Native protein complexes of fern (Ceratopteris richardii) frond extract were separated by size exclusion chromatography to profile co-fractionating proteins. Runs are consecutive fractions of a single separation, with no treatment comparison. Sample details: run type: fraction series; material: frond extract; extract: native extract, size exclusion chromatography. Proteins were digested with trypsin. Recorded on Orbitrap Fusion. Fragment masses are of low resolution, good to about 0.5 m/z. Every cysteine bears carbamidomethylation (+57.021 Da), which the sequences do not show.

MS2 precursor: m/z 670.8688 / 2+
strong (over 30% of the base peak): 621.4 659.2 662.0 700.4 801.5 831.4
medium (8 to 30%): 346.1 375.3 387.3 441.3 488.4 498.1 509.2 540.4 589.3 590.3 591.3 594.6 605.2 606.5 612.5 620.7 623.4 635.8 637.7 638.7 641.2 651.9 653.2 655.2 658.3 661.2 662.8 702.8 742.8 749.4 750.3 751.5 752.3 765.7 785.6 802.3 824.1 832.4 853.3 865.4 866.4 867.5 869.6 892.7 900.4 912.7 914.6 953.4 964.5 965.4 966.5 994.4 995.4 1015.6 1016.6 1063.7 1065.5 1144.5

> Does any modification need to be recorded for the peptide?
Nope.

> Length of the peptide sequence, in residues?
It contains 12 residues.

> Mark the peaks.
488.4 y4+, 700.4 y6+, 801.5 y7+, 914.6 y8+, 1015.6 y9+, 1144.5 y10+, 621.4 y11++, 540.4 b5+, 1065.5 b10+, 623.4 b6-H2O+, 662.0 precursor-H2O++, 802.3 y7+ isotope

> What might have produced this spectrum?
VPETLTPDVLEK (very strong, 98%)

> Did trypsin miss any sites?
None.